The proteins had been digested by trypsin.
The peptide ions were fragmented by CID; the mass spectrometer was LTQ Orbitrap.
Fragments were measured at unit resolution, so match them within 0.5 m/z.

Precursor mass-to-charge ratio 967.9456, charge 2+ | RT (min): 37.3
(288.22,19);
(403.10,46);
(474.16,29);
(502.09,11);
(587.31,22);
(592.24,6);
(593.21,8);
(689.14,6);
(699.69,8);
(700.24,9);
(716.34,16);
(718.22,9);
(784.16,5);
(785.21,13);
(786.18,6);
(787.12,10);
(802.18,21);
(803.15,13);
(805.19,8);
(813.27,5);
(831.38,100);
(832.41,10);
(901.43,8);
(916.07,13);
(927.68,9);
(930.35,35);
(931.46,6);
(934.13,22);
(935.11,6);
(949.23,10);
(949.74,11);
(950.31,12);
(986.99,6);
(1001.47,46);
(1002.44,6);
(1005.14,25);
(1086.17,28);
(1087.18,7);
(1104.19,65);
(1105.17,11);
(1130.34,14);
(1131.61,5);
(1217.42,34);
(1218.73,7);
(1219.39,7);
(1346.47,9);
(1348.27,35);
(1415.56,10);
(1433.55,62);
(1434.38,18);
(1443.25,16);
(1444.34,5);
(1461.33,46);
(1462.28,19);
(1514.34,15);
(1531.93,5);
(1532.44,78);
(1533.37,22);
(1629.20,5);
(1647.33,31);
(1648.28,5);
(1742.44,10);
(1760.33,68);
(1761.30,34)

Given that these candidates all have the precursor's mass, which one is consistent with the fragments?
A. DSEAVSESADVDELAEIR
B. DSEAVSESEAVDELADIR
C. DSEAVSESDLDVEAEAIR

B, sequence DSEAVSESEAVDELADIR.

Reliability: 0.99
Assigned peaks:
- 288.22: y2 +IR
- 403.10: y3 +D
- 474.16: y4 +A
- 587.31: y5 +L
- 716.34: y6 +E
- 831.38: y7 +D
- 930.35: y8 +V
- 1001.47: y9 +A
- 1130.34: y10 +E
- 1217.42: y11 +S
- 1346.47: y12 +E
- 1433.55: y13 +S
- 802.18: y15++ +AV
- 502.09: b5
- 718.22: b7 +SE
- 805.19: b8 +S
- 934.13: b9 +E
- 1005.14: b10 +A
- 1104.19: b11 +V
- 1219.39: b12 +D
- 1348.27: b13 +E
- 1461.33: b14 +L
- 1647.33: b16 +AD
- 1760.33: b17 +I
- 813.27: y7-H2O
- 1415.56: y13-H2O
- 901.43: y17-H2O++
- 700.24: b7-H2O
- 787.12: b8-H2O
- 916.07: b9-H2O
- 1086.17: b11-H2O
- 1742.44: b17-H2O
- 1532.44: y14 or b15
- 832.41: y7 isotope
- 931.46: y8 isotope
- 935.11: b9 isotope
- 1002.44: y9 isotope
- 1087.18: b11-H2O isotope
- 1105.17: b11 isotope
- 1434.38: y13 isotope
- 1462.28: b14 isotope
- 1648.28: b16 isotope
- 1761.30: b17 isotope